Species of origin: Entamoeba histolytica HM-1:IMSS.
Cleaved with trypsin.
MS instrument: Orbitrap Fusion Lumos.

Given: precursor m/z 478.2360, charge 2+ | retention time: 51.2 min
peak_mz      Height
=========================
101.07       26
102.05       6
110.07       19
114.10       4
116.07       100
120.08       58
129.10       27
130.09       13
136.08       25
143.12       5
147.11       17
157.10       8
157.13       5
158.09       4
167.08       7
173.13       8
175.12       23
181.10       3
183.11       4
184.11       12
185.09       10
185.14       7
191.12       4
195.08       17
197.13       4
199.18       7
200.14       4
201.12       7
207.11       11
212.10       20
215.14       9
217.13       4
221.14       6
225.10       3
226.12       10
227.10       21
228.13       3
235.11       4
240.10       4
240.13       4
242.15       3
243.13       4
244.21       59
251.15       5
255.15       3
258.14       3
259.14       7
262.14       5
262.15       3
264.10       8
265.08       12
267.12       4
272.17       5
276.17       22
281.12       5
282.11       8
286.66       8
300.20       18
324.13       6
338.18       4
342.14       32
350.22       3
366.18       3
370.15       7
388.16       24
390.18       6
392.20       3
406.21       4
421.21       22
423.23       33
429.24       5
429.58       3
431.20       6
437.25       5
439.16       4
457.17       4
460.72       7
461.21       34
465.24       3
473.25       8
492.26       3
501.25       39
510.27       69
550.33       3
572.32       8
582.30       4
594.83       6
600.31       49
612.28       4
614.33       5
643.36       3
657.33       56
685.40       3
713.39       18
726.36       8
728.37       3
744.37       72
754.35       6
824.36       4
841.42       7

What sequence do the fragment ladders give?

Precursor at m/z 478.2360 and 2+, hence neutral mass 954.457 Da.

y series, C-terminal residue first, counted from water plus a proton (19.018):
y1 175.12: +156.10 = R
y2 276.17: +101.05 = T
y3 423.23: +147.06 = F
y4 510.27: +87.04 = S
y5 657.33: +147.06 = F
y6 744.37: +87.04 = S
y7 841.42: +97.05 = P
From the last y ion up to MH+: 114.04 = N

Spectrum assigned to NPSFSFTR (calc. 954.456 Da).

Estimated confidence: very strong
Fragment matches: imm(F) = 120.08, y1-NH3+ = 158.09, y1+ = 175.12, a2+ = 184.11, b2-NH3+ = 195.08, b2+ = 212.10, y2-NH3+ = 259.14, y2+ = 276.17, b3-H2O+ = 281.12, b3-NH3+ = 282.11, y3-NH3+ = 406.21, y7++ = 421.21, y3+ = 423.23, y4-H2O+ = 492.26, y4+ = 510.27, y5+ = 657.33, y6-H2O+ = 726.36, y6+ = 744.37, y7+ = 841.42
Probable second peptide in the scan: YSHLVIQP [z=2] - y1+ = 116.07, b3+ = 388.16, b4+ = 501.25, b5+ = 600.31, b6+ = 713.39